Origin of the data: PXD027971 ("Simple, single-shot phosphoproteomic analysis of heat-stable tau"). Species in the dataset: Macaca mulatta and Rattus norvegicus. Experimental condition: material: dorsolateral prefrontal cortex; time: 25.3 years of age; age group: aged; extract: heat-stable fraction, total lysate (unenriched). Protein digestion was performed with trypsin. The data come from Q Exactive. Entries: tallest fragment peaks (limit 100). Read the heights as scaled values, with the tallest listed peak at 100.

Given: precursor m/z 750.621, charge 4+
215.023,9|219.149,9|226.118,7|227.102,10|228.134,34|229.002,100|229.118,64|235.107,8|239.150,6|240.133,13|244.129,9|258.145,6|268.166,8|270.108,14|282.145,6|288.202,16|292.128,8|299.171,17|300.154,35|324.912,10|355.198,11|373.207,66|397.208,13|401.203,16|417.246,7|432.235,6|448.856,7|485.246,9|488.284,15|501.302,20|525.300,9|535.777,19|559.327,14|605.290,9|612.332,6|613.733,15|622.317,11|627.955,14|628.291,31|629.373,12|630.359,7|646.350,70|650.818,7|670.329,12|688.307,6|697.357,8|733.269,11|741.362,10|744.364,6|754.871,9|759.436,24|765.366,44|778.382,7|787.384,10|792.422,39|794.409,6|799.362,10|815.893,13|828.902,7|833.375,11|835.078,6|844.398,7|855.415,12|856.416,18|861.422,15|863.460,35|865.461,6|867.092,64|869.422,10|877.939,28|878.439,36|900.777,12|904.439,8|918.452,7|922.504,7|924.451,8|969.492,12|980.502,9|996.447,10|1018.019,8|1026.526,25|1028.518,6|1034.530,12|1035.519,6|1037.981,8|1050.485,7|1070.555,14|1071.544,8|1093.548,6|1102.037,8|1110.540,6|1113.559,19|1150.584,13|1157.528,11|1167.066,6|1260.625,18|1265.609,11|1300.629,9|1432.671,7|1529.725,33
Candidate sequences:
#1 DLATPGLEKDSGGKTPGDFSYAYQKPEK	0.99
Modifications: none; Elemental formula: C133H203N33O46; Monoisotopic mass: 2998.4560 Da; Bonds covered: 15 of 27; Observed mass: 2998.455 Da
Fragment ions: b_2 229.12, y_2-H2O 258.15, int(PGL) 268.17, int(PGD) 270.11, b_3-H2O 282.15, b_3 300.15, y_3-H2O 355.20, y_3 373.21, int(PGLE) 397.21, b_4 401.20, y_7²⁺ 432.24, y_4 501.30, int(PGLEK) 525.30, y_5-NH3 612.33, y_13²⁺ 765.37, y_6 792.42, y_14²⁺ 815.89, b_18-H2O²⁺ 861.42, y_7 863.46, y_24³⁺ 867.09, y_25³⁺ 900.78, y_26³⁺ 924.45, y_8 1026.53, y_19²⁺ 1037.98, y_20²⁺ 1102.04, b_11-NH3 1110.54, y_9 1113.56, y_10 1260.63, y_12 1432.67, y_13 1529.73